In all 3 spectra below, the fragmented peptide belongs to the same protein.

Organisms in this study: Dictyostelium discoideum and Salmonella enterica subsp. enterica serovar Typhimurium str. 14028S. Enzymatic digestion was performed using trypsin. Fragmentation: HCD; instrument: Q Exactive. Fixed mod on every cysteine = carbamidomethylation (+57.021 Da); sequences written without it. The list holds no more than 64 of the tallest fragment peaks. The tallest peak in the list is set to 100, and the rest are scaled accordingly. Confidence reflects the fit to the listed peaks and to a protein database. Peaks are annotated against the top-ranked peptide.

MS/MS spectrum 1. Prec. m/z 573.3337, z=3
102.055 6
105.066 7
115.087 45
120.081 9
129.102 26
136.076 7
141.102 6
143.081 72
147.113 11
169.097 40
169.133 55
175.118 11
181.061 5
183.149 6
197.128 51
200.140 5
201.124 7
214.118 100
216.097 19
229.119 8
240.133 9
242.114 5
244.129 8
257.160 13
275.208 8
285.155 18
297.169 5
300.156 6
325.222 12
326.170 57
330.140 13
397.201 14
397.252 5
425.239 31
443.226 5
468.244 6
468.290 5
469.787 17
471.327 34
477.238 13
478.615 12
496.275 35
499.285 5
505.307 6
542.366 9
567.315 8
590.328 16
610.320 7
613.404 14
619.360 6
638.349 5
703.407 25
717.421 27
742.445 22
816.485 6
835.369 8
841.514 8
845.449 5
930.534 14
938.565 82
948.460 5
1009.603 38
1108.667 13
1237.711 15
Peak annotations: 147.113: y(1) +K | 275.208: y(2) +K | 471.327: y(4) +PV | 542.366: y(5) +A | 613.404: y(6) +A | 742.445: y(7) +E | 841.514: y(8) +V | 938.565: y(9) +P | 469.787: y(9)++ | 1009.603: y(10) +A | 505.307: y(10)++ | 1108.667: y(11) +V | 1237.711: y(12) +E | 619.360: y(12)++ | 717.421: y(14)++ +PV | 143.081: b(2) +AA | 214.118: b(3) +A | 285.155: b(4) +A | 610.320: b(7) +PVE | 129.102: y(1)-H2O | 115.087: a(2) | 257.160: a(4) | 141.102: internal-AP-CO | 169.097: internal-AP | 169.133: internal-PV-CO | 197.128: internal-PV | 201.124: internal-VE-CO | 229.119: internal-VE | 240.133: internal-AAP | 300.156: internal-EVA | 325.222: internal-PVK | 326.170: internal-PVE | 425.239: internal-PVEV | 468.244: internal-PVEAA | 496.275: internal-PVEVA | 102.055: E immonium
Sequence: AAAAPVEVAPVEAAPVKK
Confidence in the match: 0.99

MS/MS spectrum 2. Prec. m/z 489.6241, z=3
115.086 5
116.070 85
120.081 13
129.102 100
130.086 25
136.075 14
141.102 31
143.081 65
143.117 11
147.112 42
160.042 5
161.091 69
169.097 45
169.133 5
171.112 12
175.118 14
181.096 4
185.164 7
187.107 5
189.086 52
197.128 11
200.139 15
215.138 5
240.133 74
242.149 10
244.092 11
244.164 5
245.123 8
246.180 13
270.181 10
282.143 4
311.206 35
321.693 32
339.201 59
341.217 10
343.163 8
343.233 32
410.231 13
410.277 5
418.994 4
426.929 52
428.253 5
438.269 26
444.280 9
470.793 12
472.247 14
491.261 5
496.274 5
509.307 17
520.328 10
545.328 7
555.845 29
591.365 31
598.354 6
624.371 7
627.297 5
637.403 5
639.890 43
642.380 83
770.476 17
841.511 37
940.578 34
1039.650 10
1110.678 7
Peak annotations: 147.112: y(1) +K | 246.180: y(2) +V | 343.233: y(3) +P | 444.280: y(4) +T | 545.328: y(5) +T | 642.380: y(6) +P | 321.693: y(6)++ | 770.476: y(7) +K | 841.511: y(8) +A | 940.578: y(9) +V | 470.793: y(9)++ | 1039.650: y(10) +V | 520.328: y(10)++ | 1110.678: y(11) +A | 555.845: y(11)++ | 591.365: y(12)++ +A | 639.890: y(13)++ +P | 426.929: y(13)+++ | 189.086: b(2) +ST | 129.102: y(1)-H2O | 130.086: y(1)-NH3 | 624.371: y(6)-H2O | 161.091: a(2) | 115.086: internal-AA-CO | 141.102: internal-PA-CO | 143.081: internal-AA | 143.117: internal-AV-CO | 169.097: internal-PA | 169.133: internal-PV-CO | 171.112: internal-AV | 197.128: internal-PV | 200.139: internal-AK | 240.133: internal-PAA | 242.149: internal-AAV | 270.181: internal-AVV | 339.201: internal-PAAV | 341.217: internal-AAVV | 438.269: internal-PAAVV | 496.274: internal-PTTPV | 509.307: internal-PAAVVA
Sequence: STPAAVVAKPTTPVK
Confidence in the match: 0.99

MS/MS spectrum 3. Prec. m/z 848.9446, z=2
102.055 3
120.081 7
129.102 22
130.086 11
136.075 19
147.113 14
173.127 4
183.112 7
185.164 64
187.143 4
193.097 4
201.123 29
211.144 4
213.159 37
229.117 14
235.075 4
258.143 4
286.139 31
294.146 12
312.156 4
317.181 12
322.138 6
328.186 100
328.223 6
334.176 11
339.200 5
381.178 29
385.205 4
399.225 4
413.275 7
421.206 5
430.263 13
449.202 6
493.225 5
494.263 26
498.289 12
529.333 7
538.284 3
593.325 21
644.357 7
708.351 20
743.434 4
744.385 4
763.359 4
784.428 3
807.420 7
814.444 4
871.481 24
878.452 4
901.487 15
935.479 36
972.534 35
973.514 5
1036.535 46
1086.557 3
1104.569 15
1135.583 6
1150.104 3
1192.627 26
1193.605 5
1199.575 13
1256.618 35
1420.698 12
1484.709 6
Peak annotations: 147.113: y(1) +K | 294.146: y(2) +M[Oxidation] | 381.178: y(3) +S | 494.263: y(4) +L | 593.325: y(5) +V | 708.351: y(6) +D | 807.420: y(7) +V | 878.452: y(8) +A | 935.479: y(9) +G | 1036.535: y(10) +T | 1199.575: y(11) +Y | 1256.618: y(12) +G | 1484.709: y(14) +DL | 213.159: b(2) +LV | 328.186: b(3) +D | 498.289: b(5) +LG | 1104.569: b(11) | 129.102: y(1)-H2O | 130.086: y(1)-NH3 | 317.181: y(3)-CH4SO | 430.263: y(4)-CH4SO | 529.333: y(5)-CH4SO | 644.357: y(6)-CH4SO | 871.481: y(9)-CH4SO | 972.534: y(10)-CH4SO | 744.385: b(7)-H2O | 1086.557: b(11)-H2O | 185.164: a(2) | 173.127: internal-LS-CO | 183.112: internal-LS-H2O | 201.123: internal-LS | 229.117: internal-DL | 235.075: internal-SM[Oxidation] | 286.139: internal-DLG | 322.138: internal-GYT | 334.176: internal-LGY | 385.205: internal-VDLG | 449.202: internal-DLGY | 136.075: Y immonium
Sequence: LVDLGYTGAVDVLSM[Oxidation]K
Confidence in the match: 0.99

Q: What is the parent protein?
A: Ribosomal protein L1 family protein (DDB_G0267850, Q55G29, Dictyostelium discoideum).

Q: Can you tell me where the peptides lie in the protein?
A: LVDLGYTGAVDVLSMK (118-133), STPAAVVAKPTTPVK (351-365), AAAAPVEVAPVEAAPVKK (541-558).

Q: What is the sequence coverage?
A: 49 of 618 residues, which is 8%.